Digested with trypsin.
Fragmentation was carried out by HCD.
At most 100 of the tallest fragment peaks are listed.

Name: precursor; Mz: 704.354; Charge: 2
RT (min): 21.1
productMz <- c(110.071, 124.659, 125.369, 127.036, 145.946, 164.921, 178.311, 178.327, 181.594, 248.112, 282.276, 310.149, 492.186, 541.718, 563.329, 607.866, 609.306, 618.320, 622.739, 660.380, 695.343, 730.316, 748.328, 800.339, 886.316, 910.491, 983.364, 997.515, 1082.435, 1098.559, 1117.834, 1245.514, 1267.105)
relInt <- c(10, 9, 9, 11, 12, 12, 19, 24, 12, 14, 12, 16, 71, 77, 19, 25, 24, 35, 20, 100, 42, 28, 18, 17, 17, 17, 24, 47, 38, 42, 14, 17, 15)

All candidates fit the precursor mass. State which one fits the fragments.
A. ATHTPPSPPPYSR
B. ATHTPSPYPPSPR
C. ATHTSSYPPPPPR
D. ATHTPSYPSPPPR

ATHTSSYPPPPPR, option C. Matched b and y ion counts: 4 for A, 4 for B, 8 for C and 4 for D.

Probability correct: 99%
Interpreted peaks:
ion	m/z
y5	563.329
y6 +P	660.380
y8 +SY	910.491
y9 +S	997.515
y10 +T	1098.559
y11^2 +H	618.320
b3 +ATH	310.149
b7	748.328
y11-18^2	609.306
b7-18	730.316
parent-18^2	695.343
immonium H	110.071